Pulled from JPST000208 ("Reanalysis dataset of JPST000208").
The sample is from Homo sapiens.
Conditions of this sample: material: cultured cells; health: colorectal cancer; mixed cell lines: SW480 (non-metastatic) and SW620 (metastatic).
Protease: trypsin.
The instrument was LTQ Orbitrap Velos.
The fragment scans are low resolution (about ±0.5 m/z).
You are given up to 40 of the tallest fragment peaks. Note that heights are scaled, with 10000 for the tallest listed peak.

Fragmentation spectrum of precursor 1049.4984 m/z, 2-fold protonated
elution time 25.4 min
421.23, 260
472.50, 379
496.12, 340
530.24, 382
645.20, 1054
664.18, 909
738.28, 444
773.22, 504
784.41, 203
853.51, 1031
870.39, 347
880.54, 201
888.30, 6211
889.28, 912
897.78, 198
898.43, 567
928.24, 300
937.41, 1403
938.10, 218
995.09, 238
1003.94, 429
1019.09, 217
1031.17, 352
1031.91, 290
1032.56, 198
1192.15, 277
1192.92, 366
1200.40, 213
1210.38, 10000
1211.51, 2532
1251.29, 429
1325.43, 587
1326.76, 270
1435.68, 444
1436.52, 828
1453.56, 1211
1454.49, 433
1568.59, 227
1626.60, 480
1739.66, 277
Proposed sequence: [Gln->pyro-Glu]-QLPAHDQDPSKC[Carbamidomethyl]HELSPR, 99%
PTMs: cyclisation to pyroglutamate on the N-terminus and carbamidomethylation on C12
Protein match: Testin (TES, Q9UGI8)
Observed mass: 2096.982 Da
Labelled peaks:
530.24 → b5+
645.20 → b6+
738.28 → y6+
773.22 → b7+
853.51 → y14++
888.30 → b8+
889.28 → b8+ isotope
898.43 → y7+
937.41 → y16++
1200.40 → b11+
1210.38 → y10+
1211.51 → y10+ isotope
1325.43 → y11+
1435.68 → y12-H2O+
1436.52 → y12-NH3+
1453.56 → y12+
1454.49 → y12+ isotope
1568.59 → y13+
1626.60 → b14+
1739.66 → b15+